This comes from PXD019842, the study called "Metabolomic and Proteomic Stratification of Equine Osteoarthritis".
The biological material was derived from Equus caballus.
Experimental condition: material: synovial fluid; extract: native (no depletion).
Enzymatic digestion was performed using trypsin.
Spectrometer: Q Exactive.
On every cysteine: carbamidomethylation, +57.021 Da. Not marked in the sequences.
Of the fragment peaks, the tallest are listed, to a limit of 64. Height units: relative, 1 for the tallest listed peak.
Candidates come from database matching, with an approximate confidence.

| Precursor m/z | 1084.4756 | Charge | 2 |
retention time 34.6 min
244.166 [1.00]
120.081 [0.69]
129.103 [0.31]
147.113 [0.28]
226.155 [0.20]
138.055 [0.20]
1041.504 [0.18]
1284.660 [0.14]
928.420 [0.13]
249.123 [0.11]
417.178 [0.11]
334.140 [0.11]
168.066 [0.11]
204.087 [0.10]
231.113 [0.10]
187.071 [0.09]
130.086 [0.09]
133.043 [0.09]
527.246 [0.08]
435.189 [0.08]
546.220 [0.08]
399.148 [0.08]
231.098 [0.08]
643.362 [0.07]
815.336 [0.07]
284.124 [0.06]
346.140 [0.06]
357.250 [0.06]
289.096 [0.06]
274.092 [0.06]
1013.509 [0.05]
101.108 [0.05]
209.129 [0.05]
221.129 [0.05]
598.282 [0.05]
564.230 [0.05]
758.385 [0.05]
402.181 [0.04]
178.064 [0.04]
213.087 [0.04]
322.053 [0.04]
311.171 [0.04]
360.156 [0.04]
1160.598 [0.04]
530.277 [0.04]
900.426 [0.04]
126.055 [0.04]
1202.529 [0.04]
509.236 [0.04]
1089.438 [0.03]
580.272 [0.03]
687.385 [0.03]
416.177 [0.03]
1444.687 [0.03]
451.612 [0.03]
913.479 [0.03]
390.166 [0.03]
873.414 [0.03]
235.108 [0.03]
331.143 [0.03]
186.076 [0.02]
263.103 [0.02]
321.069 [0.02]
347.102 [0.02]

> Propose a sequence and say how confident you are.
1. ADFTECCPADDKAGCLIPK (confident)

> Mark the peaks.
m/z 244.166: y2
m/z 120.081: immonium F
m/z 129.103: y1-18
m/z 147.113: y1
m/z 226.155: y2-18
m/z 1284.660: y12
m/z 249.123: internal FT
m/z 417.178: b4-18
m/z 334.140: b3
m/z 231.113: internal FT-18
m/z 187.071: b2
m/z 130.086: y1-17
m/z 133.043: immonium C(cam)
m/z 527.246: internal PADDK
m/z 435.189: b4
m/z 546.220: b5-18
m/z 399.148: internal PADD
m/z 231.098: internal TE
m/z 284.124: internal PAD
m/z 357.250: y3
m/z 289.096: internal AGC
m/z 101.108: immonium K
m/z 221.129: internal FT-28
m/z 598.282: internal PADDKA
m/z 564.230: b5
m/z 402.181: internal AGCL
m/z 213.087: internal TE-18
m/z 687.385: y6
m/z 1444.687: y13
m/z 235.108: internal DF-28
m/z 331.143: internal GCL
m/z 263.103: internal DF
m/z 321.069: internal CC

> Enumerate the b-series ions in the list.
b2, b3, b4 and b5.

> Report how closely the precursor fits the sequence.
Expected m/z 1084.4765; deviation -0.8 ppm.

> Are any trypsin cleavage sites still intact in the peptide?
1 altogether: after K12.

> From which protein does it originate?
Albumin (ALB, A0A3Q2I2E9), residues 223 to 241.